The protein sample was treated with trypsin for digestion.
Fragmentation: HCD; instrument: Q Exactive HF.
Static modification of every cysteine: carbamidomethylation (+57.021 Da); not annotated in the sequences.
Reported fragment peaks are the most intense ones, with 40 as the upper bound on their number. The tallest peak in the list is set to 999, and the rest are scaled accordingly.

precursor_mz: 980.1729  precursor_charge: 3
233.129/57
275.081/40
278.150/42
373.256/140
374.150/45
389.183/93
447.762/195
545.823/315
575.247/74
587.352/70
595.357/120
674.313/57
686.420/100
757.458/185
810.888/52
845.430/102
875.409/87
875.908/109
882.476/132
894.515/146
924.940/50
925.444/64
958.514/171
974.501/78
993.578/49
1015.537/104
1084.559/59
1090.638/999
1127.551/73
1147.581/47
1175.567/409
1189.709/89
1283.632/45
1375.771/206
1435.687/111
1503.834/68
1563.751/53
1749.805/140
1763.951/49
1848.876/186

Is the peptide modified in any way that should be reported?
No, nothing to report.

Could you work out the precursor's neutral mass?
Mass (neutral) 2937.497 Da, computed as (m/z − 1.00728) × 3.

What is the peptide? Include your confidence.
{"LRGSISCALGCPYQGEVPVHAVVDVVR": 0.99}

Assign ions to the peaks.
1090.638 y10, 1175.567 b11, 545.823 y10++, 1375.771 y13, 447.762 y8++, 1848.876 b17, 757.458 y7, 958.514 b9, 894.515 y8, 373.256 y3, 1749.805 b16, 882.476 y16++, 595.357 y11++, 1435.687 b13, 875.908 b16++ isotope, 1015.537 b10, 845.430 b8, 686.420 y6, 389.183 int(PYQ), 1189.709 y11, 875.409 b16++, 974.501 precursor-NH3+++, 575.247 int(PYQGE), 587.352 y5, 1503.834 y14, 925.444 b17++ isotope, 674.313 int(PYQGEV), 1563.751 b14, 810.888 b15++, 924.940 b17++, 993.578 y9, 1763.951 y16, 1283.632 b24++

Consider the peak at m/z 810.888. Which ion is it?
The peak at m/z 810.888 is b15++: the first 15 residues (LRGSISCALGCPYQG), charge 2+.

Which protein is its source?
hydroxymethylglutaryl-CoA lyase (H16_A0186, Q0KF83), residues 138 to 164.

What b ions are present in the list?
b8, b9, b10, b11, b13, b14, b15, b16, b17 and b24.

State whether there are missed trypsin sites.
Total missed: 1 (after R2).